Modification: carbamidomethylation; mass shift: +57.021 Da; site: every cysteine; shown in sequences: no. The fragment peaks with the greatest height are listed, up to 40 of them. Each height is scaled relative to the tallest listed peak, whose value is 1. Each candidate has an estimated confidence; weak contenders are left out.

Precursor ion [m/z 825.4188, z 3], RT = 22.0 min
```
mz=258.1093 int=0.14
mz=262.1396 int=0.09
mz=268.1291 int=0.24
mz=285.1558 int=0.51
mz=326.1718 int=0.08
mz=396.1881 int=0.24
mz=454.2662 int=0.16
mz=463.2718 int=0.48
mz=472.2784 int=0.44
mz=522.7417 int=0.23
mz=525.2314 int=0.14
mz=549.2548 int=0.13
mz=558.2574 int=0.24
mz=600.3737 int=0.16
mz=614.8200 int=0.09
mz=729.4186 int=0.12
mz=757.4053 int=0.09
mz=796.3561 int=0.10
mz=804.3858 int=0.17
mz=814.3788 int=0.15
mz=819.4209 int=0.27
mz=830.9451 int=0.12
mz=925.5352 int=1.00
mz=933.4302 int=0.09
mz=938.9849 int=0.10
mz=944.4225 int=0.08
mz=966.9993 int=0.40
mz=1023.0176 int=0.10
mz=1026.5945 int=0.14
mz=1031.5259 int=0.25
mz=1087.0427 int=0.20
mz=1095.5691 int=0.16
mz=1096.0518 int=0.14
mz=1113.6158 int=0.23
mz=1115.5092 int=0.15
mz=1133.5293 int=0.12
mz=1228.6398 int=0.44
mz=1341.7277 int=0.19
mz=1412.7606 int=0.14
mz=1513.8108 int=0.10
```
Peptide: QGVQEGSQFTALDSTPVEKPLDK
Chance of being right: 0.99
Close rivals: nothing close
Molecular formula: C107H172N28O39
Calculated monoisotopic mass: 2473.2336 Da
Error: +0.4 ppm
Backbone bonds with an ion: 15 of 22
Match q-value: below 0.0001
Precursor neutral mass: 2473.235 Da
Interpreted peaks:
```
mz=258.1093 int=0.14 int QE
mz=262.1396 int=0.09 y2
mz=268.1291 int=0.24 b3-17
mz=285.1558 int=0.51 b3
mz=326.1718 int=0.08 int PVE
mz=396.1881 int=0.24 b4-17
mz=454.2662 int=0.16 y4-18
mz=463.2718 int=0.48 y8^2
mz=472.2784 int=0.44 y4
mz=522.7417 int=0.23 none
mz=525.2314 int=0.14 b5-17
mz=549.2548 int=0.13 none
mz=558.2574 int=0.24 none
mz=600.3737 int=0.16 y5
mz=614.8200 int=0.09 y11^2
mz=729.4186 int=0.12 y6
mz=757.4053 int=0.09 y14^2
mz=796.3561 int=0.10 b8-18
mz=804.3858 int=0.17 none
mz=814.3788 int=0.15 b8
mz=819.4209 int=0.27 precursor-18^3
mz=830.9451 int=0.12 y15^2
mz=925.5352 int=1.00 y8
mz=933.4302 int=0.09 none
mz=938.9849 int=0.10 none
mz=944.4225 int=0.08 b9-17
mz=966.9993 int=0.40 y18^2
mz=1023.0176 int=0.10 y19-17^2
mz=1026.5945 int=0.14 y9
mz=1031.5259 int=0.25 y19^2
mz=1087.0427 int=0.20 y20-17^2
mz=1095.5691 int=0.16 y20^2
mz=1096.0518 int=0.14 none
mz=1113.6158 int=0.23 y10
mz=1115.5092 int=0.15 b11-18
mz=1133.5293 int=0.12 b11
mz=1228.6398 int=0.44 y11
mz=1341.7277 int=0.19 y12
mz=1412.7606 int=0.14 y13
mz=1513.8108 int=0.10 y14
```

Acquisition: Taxonomy: Myxococcus xanthus. Cells with biotin 100 µM and cephalexin 35 µg/ml for 4 h; RIPA lysis, streptavidin bead enrichment, on-bead trypsin digest, C18 desalting; nanoLC C18 40 min gradient, Orbitrap Exploris 480, data-dependent acquisition. The sample: material: cells; treatment: biotin 100 µM and cephalexin 35 µg/ml; time: 4 h; medium: 1% CTT liquid medium; extract: streptavidin enrichment of biotinylated proteins, on-bead tryptic digest. Proteins were subjected to digestion with trypsin. How were the spectra acquired? On Orbitrap Exploris 480, using HCD.